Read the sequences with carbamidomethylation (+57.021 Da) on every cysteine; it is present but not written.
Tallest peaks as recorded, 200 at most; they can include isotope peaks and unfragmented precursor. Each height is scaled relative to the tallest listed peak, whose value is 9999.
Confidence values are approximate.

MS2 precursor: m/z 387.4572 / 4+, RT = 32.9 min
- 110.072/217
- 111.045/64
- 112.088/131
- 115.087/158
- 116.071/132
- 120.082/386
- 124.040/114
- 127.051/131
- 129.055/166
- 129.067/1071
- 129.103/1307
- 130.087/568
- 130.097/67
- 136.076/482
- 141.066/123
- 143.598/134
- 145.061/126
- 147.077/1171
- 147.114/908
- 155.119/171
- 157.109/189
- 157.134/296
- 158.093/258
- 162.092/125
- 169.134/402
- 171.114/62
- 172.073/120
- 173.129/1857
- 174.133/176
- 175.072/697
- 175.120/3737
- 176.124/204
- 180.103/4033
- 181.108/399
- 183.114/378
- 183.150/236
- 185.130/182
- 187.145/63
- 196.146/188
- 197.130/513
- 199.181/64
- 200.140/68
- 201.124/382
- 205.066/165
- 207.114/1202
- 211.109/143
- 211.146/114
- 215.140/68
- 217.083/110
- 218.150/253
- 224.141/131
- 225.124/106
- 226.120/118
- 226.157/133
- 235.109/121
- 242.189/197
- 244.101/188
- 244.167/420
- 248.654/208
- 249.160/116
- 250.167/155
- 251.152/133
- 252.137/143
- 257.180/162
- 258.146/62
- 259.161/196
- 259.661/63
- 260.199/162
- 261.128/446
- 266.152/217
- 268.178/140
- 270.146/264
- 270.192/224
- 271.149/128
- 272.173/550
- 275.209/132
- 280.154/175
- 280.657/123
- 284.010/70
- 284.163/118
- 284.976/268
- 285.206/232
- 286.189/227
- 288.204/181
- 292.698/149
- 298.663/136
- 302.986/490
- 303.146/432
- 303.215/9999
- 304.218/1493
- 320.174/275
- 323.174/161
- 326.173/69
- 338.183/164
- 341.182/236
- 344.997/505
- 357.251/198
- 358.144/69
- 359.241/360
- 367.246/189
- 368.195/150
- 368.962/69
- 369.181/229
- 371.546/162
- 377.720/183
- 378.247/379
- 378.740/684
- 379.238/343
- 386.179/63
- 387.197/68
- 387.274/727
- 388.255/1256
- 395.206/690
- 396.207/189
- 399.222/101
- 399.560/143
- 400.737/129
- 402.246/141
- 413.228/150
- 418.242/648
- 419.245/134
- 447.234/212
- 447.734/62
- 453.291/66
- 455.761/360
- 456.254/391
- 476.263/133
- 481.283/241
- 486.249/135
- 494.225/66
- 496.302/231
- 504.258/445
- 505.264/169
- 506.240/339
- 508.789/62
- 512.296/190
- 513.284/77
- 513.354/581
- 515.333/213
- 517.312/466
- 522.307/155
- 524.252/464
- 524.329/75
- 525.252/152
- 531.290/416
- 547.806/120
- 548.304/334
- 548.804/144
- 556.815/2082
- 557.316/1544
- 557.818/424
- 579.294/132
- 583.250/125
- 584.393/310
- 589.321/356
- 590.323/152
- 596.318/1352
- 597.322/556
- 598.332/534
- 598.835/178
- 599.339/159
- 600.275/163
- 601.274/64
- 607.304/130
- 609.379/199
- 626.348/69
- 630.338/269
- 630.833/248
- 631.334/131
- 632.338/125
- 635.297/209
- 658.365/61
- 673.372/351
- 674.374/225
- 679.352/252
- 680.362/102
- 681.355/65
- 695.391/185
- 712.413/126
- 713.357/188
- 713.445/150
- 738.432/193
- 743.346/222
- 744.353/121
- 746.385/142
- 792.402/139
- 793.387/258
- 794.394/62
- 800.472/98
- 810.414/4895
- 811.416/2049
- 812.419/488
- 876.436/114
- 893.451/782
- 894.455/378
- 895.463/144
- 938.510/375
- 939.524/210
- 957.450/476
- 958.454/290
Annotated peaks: y2+ at 303.215; y1+ at 175.120; y9++ at 556.815; y9++ M+1 at 557.316; y2+ M+1 at 304.218; PLRND internal at 596.318; a2+ at 147.077; b2+ at 175.072; y3+ at 418.242; PLRND internal M+1 at 597.322; y10-CH4SO++ at 598.332; y4+ at 517.312; y9++ M+2 at 557.818; y9-NH3++ at 548.304; y10++ at 630.338; b3-H2O+ at 270.146; y1-NH3+ at 158.093; y10++ M+1 at 630.833; y2-H2O+ at 285.206; y2-NH3+ at 286.189; y1+ M+1 at 176.124; y4++ at 259.161; y1-H2O+ at 157.109; PLR internal at 367.246; PLRNDV internal at 695.391; y10-CH4SO++ M+1 at 598.835; y9+++ at 371.546; y10-CH4SO++ M+2 at 599.339; y9-NH3++ M+1 at 548.804; y6+ at 746.385; y3+ M+1 at 419.245; y2-NH3++ at 143.598; imm(R-NH3) at 112.088; y10++ M+2 at 631.334; y9-H2O++ at 547.806; y4++ M+1 at 259.661; RND internal at 386.179
Sequence: SSLM(ox)PLRNDVDKR (confidence 0.99)
Calculated monoisotopic mass: 1545.7933 Da; Intensity explained: 36%; Protein match: Solute carrier family 2, facilitated glucose transporter member 12 (SLC2A12, Q8TD20); Neutral mass: 1545.800 Da; Order not shown by the fragments: P5-R7, N8-D9

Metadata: Origin (species): Homo sapiens. Proteolytic enzyme: trypsin. Precursor fragmentation: HCD.